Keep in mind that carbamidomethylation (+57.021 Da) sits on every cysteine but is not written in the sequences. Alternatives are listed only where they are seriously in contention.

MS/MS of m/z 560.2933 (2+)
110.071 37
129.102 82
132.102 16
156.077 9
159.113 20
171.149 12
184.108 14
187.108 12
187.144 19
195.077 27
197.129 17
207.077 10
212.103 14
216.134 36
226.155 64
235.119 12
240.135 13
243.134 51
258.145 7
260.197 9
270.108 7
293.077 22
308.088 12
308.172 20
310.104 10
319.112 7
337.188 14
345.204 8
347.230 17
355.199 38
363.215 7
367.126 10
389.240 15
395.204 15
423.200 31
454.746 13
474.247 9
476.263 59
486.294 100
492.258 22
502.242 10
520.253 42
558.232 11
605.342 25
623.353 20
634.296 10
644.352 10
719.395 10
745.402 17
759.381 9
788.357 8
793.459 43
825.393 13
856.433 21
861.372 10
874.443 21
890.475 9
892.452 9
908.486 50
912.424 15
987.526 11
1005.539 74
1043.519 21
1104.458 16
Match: NPDGIHPKEL
Confidence: 99%
Competing matches: nothing close
Modifications: none
Chemical formula: C49H78N14O16
Calculated mass: 1118.5720 Da
Precursor mass error: +0.0 ppm
Explained intensity: 52%
Backbone bonds with an ion: 7 of 9
Protein's organism: Caenorhabditis elegans
Measured neutral mass: 1118.572 Da
Residues the ladder does not order: G4-I5, K8-E9
Ions assigned:
| m/z | ion |
|---|---|
| 132.102 | y1 |
| 389.240 | y3 |
| 486.294 | y4 |
| 623.353 | y5 |
| 793.459 | y7 |
| 908.486 | y8 |
| 454.746 | y8^2 |
| 1005.539 | y9 |
| 212.103 | b2 |
| 634.296 | b6 |
| 243.134 | y2-H2O |
| 605.342 | y5-H2O |
| 890.475 | y8-H2O |
| 987.526 | y9-H2O |
| 195.077 | b2-NH3 |
| 310.104 | b3-NH3 |
| 367.126 | b4-NH3 |
| 184.108 | a2 |
| 270.108 | internal-PDG |
| 308.172 | internal-GIH |
| 337.188 | internal-PKE-H2O |
| 355.199 | internal-PKE |
| 363.215 | internal-HPK |
| 423.200 | internal-DGIH |
| 492.258 | internal-HPKE |
| 520.253 | internal-PDGIH |
| 110.071 | Imm-H |

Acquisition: The specimen is from Caenorhabditis elegans. Experimental condition: strain: syp-4::ha(ie29); gfp::cosa-1(meIs8); genotype: HA-tagged SYP-4, GFP-tagged COSA-1; material: meiotic nuclei from germline; time: young adult (48 hours after L1); medium: peptone-enriched nematode growth medium with E. coli OP50; treatment: bait: anti-HA antibody (SYP-4::HA); extract: anti-HA immunoprecipitation, in-gel digestion. Peptides were produced with chymotrypsin as the protease.